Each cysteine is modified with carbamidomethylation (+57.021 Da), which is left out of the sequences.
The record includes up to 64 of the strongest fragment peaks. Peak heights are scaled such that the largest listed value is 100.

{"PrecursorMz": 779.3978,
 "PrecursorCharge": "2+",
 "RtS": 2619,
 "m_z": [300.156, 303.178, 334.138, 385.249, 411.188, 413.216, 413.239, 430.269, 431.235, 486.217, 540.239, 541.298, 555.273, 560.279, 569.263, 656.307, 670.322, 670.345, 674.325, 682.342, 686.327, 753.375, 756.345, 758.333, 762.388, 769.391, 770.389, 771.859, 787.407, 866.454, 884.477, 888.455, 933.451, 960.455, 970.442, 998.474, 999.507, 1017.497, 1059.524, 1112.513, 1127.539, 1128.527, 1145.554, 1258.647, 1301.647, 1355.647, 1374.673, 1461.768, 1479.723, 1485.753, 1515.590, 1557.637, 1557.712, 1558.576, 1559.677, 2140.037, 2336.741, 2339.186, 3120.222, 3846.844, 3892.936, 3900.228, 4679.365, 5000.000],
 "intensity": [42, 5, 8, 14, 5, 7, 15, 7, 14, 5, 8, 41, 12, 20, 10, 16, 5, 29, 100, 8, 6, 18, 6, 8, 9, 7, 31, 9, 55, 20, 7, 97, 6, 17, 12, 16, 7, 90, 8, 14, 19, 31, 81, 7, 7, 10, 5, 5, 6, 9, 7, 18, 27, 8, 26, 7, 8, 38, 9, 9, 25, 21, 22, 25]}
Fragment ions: b3 = 300.156; y2 = 303.178; b4 = 413.239; y3 = 431.235; int. DLQE = 486.217; b5 = 541.298; y4 = 560.279; y5-H2O = 656.307; b6 = 670.345; y5 = 674.325; b7-H2O = 753.375; y6-H2O = 769.391; precursor-H2O++ = 770.389; y6 = 787.407; b8-H2O = 866.454; b8 = 884.477; y7 = 888.455; y8 = 1017.497; y9-NH3 = 1128.527; y9 = 1145.554; y10 = 1258.647; y11-H2O = 1355.647
Putative peptide: AIDLQETINEQQR, 0.99
Molecular formula: C64H108N20O25; Calculated monoisotopic mass: 1556.7794 Da; Mass error: +1.0 ppm; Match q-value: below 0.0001; Observed mass: 1556.781 Da

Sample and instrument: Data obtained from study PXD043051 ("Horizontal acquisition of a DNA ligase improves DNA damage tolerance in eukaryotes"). The sample originates from Adineta vaga. Sample conditions: material: whole animal soluble protein extract. Digestion protease: trypsin. Analysis was carried out on timsTOF Pro.